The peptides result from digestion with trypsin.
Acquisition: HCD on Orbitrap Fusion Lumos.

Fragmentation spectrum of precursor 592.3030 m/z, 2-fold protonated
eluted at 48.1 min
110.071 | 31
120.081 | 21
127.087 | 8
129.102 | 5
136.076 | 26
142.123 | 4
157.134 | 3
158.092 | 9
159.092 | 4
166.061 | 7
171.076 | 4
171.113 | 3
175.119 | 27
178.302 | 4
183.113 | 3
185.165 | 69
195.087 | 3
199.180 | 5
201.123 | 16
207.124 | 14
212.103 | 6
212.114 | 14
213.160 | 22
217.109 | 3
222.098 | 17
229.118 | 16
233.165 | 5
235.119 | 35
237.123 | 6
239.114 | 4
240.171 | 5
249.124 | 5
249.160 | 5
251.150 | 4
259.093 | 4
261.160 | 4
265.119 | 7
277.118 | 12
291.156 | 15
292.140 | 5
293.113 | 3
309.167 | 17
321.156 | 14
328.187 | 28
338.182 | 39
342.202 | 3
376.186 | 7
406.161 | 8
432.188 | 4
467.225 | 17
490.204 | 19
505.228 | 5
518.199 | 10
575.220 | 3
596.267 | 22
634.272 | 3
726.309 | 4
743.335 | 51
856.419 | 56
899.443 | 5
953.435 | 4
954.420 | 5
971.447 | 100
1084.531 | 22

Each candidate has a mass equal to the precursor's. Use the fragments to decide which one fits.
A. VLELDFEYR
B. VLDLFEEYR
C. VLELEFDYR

(B)
Matches (b and y ions) = 7 for A, 10 for B and 6 for C.

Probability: 99%
Peak labels:
120.081: imm F
136.076: imm Y
158.092: y1-NH3
175.119: y1
185.165: a2
201.123: internal LD-CO
213.160: b2
229.118: internal LD
233.165: internal LF-CO
249.124: internal FE-CO
259.093: internal EE
261.160: internal LF
265.119: internal EY-CO
277.118: internal FE
293.113: internal EY
321.156: y2-NH3
328.187: b3
338.182: y2
342.202: internal LDL
376.186: internal DLF
406.161: internal FEE
467.225: y3
505.228: internal DLFE
596.267: y4
726.309: y5-NH3
743.335: y5
856.419: y6
953.435: y7-H2O
954.420: y7-NH3
971.447: y7
1084.531: y8